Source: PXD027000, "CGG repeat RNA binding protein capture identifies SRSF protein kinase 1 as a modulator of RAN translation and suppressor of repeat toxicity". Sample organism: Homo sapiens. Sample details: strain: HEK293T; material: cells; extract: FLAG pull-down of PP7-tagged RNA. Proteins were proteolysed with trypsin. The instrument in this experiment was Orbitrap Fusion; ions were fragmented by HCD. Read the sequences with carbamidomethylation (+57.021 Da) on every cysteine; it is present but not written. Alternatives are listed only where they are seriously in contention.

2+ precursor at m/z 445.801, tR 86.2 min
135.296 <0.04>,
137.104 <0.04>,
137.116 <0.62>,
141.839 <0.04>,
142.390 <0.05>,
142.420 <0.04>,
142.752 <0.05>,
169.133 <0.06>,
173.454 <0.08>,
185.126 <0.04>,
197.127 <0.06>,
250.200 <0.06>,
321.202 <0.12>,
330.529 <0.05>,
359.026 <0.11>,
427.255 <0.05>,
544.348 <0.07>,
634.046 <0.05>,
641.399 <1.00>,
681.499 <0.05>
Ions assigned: 185.126 -> y1+; 544.348 -> y4+; 641.399 -> y5+; 321.202 -> y5++; 250.200 -> b2+; 169.133 -> int(PV-CO); 197.127 -> int(PV)
Best candidate: LK[Label:13C(6)15N(2)]PVFIR[Label:13C(6)15N(4)]
ID confidence: 95%
Chemical formula: C31[13C]12H73N5[15N]6O8
Explained intensity: 53%
Organism: Homo sapiens